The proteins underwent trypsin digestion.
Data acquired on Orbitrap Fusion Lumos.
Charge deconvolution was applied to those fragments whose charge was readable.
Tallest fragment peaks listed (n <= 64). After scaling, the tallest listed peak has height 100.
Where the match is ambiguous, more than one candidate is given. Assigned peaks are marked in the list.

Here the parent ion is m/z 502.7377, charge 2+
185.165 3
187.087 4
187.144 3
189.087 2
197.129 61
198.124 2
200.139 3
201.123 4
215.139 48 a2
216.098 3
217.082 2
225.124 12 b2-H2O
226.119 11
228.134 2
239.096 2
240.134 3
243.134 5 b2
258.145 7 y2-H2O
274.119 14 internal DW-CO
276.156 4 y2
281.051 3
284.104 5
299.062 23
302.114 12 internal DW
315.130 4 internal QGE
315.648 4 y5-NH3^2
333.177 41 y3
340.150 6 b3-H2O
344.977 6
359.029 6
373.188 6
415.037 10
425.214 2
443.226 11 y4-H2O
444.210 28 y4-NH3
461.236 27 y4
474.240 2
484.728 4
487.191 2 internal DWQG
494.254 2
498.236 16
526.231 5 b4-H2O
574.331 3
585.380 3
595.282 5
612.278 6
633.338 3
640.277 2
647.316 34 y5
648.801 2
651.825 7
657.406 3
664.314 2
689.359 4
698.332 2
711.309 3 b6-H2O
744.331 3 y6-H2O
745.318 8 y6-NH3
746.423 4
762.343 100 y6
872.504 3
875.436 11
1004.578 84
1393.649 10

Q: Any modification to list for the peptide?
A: No.

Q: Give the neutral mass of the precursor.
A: 1003.461 Da = 2 × (m/z − 1.00728).

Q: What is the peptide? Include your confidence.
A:
1) EIDWQGEK: 99%

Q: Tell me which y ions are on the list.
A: y2, y3, y4, y5 and y6.

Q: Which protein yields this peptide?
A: Bypass of stop codon protein 6 (BSC6, Q08280), residues 56 to 63.

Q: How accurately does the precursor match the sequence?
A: The mass error is -0.2 ppm, as the calculated m/z is 502.7378.

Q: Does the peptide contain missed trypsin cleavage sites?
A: No site was missed.